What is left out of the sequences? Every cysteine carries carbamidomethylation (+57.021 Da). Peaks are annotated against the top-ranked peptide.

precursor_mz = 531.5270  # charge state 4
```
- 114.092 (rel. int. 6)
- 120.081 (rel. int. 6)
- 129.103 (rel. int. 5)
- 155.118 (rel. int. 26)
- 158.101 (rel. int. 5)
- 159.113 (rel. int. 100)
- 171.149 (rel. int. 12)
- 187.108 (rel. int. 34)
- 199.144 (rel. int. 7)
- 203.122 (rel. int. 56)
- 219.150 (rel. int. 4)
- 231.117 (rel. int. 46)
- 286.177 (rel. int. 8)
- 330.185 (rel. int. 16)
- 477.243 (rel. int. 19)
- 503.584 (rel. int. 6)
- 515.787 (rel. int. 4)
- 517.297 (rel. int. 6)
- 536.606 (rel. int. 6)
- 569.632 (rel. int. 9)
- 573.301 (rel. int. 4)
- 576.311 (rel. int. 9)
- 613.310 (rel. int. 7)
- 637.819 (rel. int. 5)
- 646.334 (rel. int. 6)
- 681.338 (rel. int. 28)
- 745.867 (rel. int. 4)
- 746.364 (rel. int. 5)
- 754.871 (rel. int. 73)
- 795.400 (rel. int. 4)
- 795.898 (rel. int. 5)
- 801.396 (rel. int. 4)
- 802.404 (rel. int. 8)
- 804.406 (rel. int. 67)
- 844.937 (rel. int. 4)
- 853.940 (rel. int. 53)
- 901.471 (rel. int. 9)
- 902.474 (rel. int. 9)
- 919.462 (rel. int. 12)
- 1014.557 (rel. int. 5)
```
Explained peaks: y4 517.297, y7 +NRD 902.474, y8^2 +K 515.787, y9^2 +D 573.301, y10^2 +E 637.819, y11^2 +S 681.338, y12^2 +F 754.871, y12^3 503.584, y13^2 +V 804.406, y13^3 536.606, y14^2 +V 853.940, y14^3 569.632, y15^2 +M 919.462, y15^3 613.310, y16^3 +V 646.334, b2 +SV 187.108, b3 +V 286.177, y1-H2O 129.103, y12-H2O^2 745.867, y12-NH3^2 746.364, y13-NH3^2 795.898, y14-H2O^2 844.937, a2 159.113, internal VV-CO 171.149, internal VV 199.144, internal VM-CO 203.122, internal VM 231.117, internal VVM 330.185, imm. F 120.081
Proposed peptide: SVVMVVFSEDKNRDEQLK
ID confidence: 99%
Formula: C91H151N25O31S; Precursor error: +2.8 ppm; Matched intensity: 86%; Taxon: Homo sapiens

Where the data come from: The sample material stems from Homo sapiens. Enzyme: trypsin. Fragment ions were generated by HCD.